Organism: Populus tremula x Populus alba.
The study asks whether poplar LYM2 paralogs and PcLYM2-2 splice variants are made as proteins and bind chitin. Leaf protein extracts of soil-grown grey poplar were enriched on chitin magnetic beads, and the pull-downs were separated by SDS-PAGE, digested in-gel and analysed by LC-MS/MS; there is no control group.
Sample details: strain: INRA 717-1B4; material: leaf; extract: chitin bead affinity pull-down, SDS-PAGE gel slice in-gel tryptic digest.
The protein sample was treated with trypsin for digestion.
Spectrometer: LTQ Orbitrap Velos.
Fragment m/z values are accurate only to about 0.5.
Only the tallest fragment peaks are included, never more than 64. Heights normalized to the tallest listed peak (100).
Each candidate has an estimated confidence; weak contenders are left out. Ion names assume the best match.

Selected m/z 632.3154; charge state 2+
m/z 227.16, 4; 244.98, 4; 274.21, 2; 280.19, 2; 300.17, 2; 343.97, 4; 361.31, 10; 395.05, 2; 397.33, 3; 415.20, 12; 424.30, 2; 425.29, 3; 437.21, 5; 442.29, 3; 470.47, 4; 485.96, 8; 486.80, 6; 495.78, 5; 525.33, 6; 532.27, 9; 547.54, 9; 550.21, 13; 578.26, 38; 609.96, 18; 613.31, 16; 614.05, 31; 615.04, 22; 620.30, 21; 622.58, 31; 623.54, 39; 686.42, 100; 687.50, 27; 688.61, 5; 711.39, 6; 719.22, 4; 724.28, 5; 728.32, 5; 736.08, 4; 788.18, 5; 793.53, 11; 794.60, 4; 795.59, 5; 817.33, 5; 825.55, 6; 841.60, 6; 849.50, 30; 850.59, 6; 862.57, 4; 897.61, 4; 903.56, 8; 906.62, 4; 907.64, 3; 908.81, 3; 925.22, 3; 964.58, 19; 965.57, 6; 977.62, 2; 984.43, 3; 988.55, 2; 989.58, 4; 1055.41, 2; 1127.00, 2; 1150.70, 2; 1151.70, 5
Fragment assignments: 274.21 y2 | 300.17 b3 | 361.31 y3 | 397.33 b4-H2O | 415.20 b4 | 425.29 y7++ | 547.54 y9++ | 550.21 a5 | 578.26 b5 | 623.54 p-H2O++ | 686.42 y6 | 687.50 y6 13C | 849.50 y7 | 850.59 y7 13C | 903.56 b8 | 964.58 y8 | 965.57 y8 13C | 1150.70 y10
Candidates, best first:
1. LGEDYPLDSVR | 99%
Modified residues: none
Chemical formula: C55H86N14O20
Calculated monoisotopic mass: 1262.6143 Da
Precursor mass error: +1.6 ppm
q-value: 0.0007
Observed mass: 1262.616 Da